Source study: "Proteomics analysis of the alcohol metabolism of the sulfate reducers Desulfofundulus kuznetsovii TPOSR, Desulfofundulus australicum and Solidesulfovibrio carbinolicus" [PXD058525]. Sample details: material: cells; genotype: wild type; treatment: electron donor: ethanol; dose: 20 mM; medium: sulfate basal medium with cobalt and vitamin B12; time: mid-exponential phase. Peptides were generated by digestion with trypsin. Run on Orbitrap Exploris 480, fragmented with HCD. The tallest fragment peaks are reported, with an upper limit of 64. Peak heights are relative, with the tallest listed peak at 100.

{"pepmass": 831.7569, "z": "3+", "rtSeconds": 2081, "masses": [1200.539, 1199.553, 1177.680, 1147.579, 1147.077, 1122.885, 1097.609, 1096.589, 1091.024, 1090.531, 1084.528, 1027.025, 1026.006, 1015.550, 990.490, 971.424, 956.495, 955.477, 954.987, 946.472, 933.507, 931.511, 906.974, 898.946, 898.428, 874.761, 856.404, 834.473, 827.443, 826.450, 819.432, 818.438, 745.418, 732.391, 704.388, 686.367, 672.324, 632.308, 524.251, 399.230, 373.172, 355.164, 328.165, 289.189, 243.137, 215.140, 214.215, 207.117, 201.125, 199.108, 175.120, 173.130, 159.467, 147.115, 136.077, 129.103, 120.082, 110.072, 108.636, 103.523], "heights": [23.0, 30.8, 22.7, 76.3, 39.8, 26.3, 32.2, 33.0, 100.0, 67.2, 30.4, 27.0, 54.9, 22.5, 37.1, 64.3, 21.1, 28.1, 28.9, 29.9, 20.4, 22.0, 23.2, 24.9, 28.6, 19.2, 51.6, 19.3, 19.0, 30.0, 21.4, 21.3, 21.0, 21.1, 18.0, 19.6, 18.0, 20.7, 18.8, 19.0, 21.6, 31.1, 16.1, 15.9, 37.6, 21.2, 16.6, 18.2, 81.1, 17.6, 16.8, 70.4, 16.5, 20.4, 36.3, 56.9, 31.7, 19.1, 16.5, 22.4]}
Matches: {"SLLEAALRQNPTDIDANFEYGR": "confident"}
Matched intensity: 50%
Source protein: Peptidase M48 (C3Y92_07035, A0A4P6HPC3)
Position in protein: 365-386
Precursor neutral mass: 2492.249 Da
Order not fixed by the main ion series: S1-L2, R8-T12, A16-F18, E19-G21
Annotated peaks:
y1+ 175.120
y4+ 524.251
y7+ 856.404
y8+ 971.424
y9+ 1084.528
y10+ 1199.553
y15++ 898.428
y16++ 954.987
y17++ 990.490
y18++ 1026.006
y19++ 1090.531
y20++ 1147.077
b2+ 201.125
b15++ 819.432
y16-NH3++ 946.472
a2+ 173.130
imm. F 120.082
imm. Y 136.077
y19++ M+1 1091.024
y20++ M+1 1147.579